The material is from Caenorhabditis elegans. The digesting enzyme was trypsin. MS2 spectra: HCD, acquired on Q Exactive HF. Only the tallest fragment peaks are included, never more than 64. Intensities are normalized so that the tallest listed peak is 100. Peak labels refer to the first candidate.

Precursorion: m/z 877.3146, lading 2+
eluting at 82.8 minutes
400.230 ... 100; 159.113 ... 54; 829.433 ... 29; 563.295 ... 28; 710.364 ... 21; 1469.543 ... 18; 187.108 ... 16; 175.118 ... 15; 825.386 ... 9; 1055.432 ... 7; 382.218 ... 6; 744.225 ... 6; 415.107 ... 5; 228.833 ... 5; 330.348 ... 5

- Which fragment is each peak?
  175.12 (y(1)); 400.23 (y(3)); 563.30 (y(4)); 710.36 (y(5)); 825.39 (y(6)); 1055.43 (y(8)); 187.11 (b(2)); 382.22 (y(3)-H2O); 1469.54 (y(12)-H3PO4); 159.11 (a(2))

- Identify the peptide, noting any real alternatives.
  SVDDS[Phospho]DDDDFYPQR [99%]

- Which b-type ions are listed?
  b2.

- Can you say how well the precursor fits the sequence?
  The calculated m/z comes out at 877.3149, for an error of -0.3 ppm.

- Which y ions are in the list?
  y1, y3, y4, y5, y6 and y8.

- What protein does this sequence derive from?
  Chromodomain and Helicase Domain protein (chd-7, O61845), residues 922 to 935.